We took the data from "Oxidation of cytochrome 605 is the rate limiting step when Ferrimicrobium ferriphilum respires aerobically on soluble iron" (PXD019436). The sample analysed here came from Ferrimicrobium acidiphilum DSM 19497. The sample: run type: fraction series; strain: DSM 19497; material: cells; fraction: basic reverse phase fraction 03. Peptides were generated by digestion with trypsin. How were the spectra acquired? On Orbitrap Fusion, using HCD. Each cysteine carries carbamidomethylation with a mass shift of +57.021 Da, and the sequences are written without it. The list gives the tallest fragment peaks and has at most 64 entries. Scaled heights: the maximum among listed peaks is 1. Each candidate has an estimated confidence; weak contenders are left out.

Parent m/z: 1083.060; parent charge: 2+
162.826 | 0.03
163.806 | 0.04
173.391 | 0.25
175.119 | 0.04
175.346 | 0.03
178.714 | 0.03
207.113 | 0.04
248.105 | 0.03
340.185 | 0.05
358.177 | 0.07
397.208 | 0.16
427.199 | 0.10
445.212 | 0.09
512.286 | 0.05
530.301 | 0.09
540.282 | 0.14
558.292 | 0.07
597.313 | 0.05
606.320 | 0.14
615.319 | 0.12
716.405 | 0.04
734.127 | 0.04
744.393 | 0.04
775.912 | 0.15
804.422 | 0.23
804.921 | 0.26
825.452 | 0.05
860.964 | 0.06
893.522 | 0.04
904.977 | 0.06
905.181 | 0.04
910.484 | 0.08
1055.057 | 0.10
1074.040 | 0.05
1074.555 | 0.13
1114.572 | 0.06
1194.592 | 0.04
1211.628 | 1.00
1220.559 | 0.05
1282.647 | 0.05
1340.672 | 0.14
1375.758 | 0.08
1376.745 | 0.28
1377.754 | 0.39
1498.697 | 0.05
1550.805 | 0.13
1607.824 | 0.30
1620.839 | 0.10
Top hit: [Gln->pyro-Glu]-QVFSIGPLEPGFGHSVGNALR
Confidence in the match: very strong, 99%
Next best: n/a
Molecular formula: C99H149N27O28 | Intensity explained: 68% | Bond coverage: 11 of 20 | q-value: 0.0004 | Taxon: Ferrimicrobium acidiphilum | Observed mass: 2164.105 Da
Fragment ions: y1 175.119 | internal PLE 340.185 | b3 358.177 | internal GPLE 397.208 | b4-H2O 427.199 | b4 445.212 | y5 530.301 | b5-H2O 540.282 | b5 558.292 | b6-H2O 597.313 | y12++ 606.320 | b6 615.319 | y7 716.405 | y15++ 775.912 | y16++ 804.422 | y16++ isotope 804.921 | b8 825.452 | y17++ 860.964 | y9 910.484 | p-H2O++ 1074.040 | p-NH3++ 1074.555 | y11 1114.572 | y12-NH3 1194.592 | y12 1211.628 | y13 1340.672 | y15 1550.805 | y16 1607.824